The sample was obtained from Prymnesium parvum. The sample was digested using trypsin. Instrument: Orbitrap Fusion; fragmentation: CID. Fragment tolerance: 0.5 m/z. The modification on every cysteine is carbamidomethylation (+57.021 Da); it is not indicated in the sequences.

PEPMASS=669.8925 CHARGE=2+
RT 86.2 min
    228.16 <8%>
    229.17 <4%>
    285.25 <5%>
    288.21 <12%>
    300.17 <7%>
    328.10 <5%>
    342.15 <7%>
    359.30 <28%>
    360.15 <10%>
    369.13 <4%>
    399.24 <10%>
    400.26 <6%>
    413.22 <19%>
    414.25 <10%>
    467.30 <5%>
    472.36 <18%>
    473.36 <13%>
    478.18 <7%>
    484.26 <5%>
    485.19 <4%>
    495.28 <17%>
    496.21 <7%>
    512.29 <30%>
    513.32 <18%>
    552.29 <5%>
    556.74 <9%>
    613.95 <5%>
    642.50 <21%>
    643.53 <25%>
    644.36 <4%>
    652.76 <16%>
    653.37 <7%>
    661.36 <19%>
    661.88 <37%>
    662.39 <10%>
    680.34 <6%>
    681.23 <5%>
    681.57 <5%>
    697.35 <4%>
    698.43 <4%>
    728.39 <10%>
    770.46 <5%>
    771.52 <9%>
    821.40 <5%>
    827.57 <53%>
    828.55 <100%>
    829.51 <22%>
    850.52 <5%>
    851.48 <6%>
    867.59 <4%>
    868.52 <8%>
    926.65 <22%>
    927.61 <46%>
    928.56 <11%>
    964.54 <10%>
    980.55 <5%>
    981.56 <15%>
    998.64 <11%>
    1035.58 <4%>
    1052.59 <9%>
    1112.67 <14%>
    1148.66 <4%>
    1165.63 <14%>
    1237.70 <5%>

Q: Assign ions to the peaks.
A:
* 288.21 = y2 +LR
* 359.30 = y3 +A
* 472.36 = y4 +L
* 642.50 = y6 +GL
* 770.46 = y7 +Q
* 827.57 = y8 +G
* 926.65 = y9 +V
* 228.16 = b2 +IN
* 342.15 = b3 +N
* 413.22 = b4 +A
* 512.29 = b5 +V
* 697.35 = b7 +GQ
* 867.59 = b9 +GL
* 980.55 = b10 +L
* 495.28 = b5-NH3
* 552.29 = b6-NH3
* 680.34 = b7-NH3
* 850.52 = b9-NH3
* 484.26 = a5
* 661.88 = parent-NH3²⁺
* 360.15 = y3 iso1
* 496.21 = b5-NH3 iso1

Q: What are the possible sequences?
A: {"INNAVGQGLLALR": "99%"}

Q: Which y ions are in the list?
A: y2, y3, y4, y6, y7, y8 and y9.